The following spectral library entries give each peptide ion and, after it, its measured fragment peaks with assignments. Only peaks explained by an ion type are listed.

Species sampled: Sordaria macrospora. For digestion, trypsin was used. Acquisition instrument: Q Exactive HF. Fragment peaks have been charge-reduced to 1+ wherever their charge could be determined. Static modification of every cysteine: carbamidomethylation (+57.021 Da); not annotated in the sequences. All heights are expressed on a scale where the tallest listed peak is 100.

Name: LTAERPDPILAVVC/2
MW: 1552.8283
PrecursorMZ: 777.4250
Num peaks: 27
133.0434 8 imm(C(cam))
171.1129 5 int(AV)
171.1490 4 int(VV-28)
179.0490 100 y1
185.0924 5 int(PD-28)
185.1287 5 int(LA)
187.1446 10 a2
197.1289 4 b2-18
199.1442 4 int(VV)
213.0869 4 int(PD)
215.1393 13 b2
278.1176 80 y2
377.1819 8 y3
571.3153 4 b5
783.4017 46 b7
880.4523 20 b8
965.5469 31 a9
993.5386 81 b9
1078.6270 18 a10
1088.6125 10 b10-18
1106.6226 53 b10
1159.6429 6 b11-18
1177.6624 90 b11
1248.7373 33 a12
1276.7289 46 b12
1347.8092 7 a13
1375.8070 12 b13
Assignment confidence: 99%

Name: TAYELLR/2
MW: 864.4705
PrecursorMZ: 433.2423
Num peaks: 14
74.0608 8 a1
84.0452 4 imm(E-18)
86.0971 100 imm(L/I)
102.0558 3 imm(E)
136.0760 29 imm(Y)
145.0975 25 a2
158.0931 4 y1-17
173.0923 10 b2
175.1193 24 y1
293.1133 3 int(YE)
347.2025 4 y5^2
401.2881 5 y3
530.3322 6 y4
693.3945 17 y5
Assignment confidence: 85%

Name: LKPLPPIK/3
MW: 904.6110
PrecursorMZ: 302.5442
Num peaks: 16
70.0660 47 imm(P)
74.0609 2 y1^2
84.0816 25 imm(K-17)
86.0972 100 imm(L/I)
101.1081 2 imm(K)
129.1027 36 y1-18
130.0868 17 y1-17
147.1131 32 y1
227.6553 4 y4^2
242.1866 2 b2
260.1973 5 y2
311.2448 3 a3
339.2392 5 b3
357.2506 16 y3
435.2960 5 b4-17
454.3039 6 y4
Assignment confidence: 99%